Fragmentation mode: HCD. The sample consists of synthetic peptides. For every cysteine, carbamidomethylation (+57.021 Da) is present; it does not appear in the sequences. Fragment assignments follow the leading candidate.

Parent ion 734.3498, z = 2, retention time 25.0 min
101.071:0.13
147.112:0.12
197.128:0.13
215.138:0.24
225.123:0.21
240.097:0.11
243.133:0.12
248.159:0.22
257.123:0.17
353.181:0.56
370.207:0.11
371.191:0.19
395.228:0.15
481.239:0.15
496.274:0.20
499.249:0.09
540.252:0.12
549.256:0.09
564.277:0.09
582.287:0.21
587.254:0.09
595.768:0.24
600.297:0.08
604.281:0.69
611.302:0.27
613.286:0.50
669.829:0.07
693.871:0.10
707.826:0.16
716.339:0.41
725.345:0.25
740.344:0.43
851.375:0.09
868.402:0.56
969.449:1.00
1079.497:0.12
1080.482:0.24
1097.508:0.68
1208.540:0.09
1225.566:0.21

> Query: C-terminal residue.
Lysine [K].

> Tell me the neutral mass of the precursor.
1466.685 Da = 2 × (m/z − 1.00728).

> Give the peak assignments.
147.112 → y1
248.159 → y2
395.228 → y3
496.274 → y4
611.302 → y5
740.344 → y6
868.402 → y7
969.449 → y8
1097.508 → y9
549.256 → y9²⁺
1225.566 → y10
613.286 → y10²⁺
669.829 → y11²⁺
243.133 → b2
371.191 → b3
499.249 → b4
600.297 → b5
851.375 → y7-NH3
1079.497 → y9-H2O
1080.482 → y9-NH3
540.252 → y9-H2O²⁺
1208.540 → y10-NH3
604.281 → y10-H2O²⁺
225.123 → b2-H2O
353.181 → b3-H2O
481.239 → b4-H2O
582.287 → b5-H2O
215.138 → a2
725.345 → p-H2O²⁺
257.123 → internal QQ
370.207 → internal LQQ
101.071 → immonium Q

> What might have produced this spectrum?
ELQQTQEDTFTK (very strong, 99%)

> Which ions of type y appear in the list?
y1, y2, y3, y4, y5, y6, y7, y8, y9, y10 and y11.

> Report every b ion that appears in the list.
b2, b3, b4 and b5.

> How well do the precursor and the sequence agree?
The m/z calculates to 734.3517, so the error is -2.6 ppm.

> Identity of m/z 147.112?
The identity of the m/z 147.112 peak is y1: the last residue (K), charge 1+.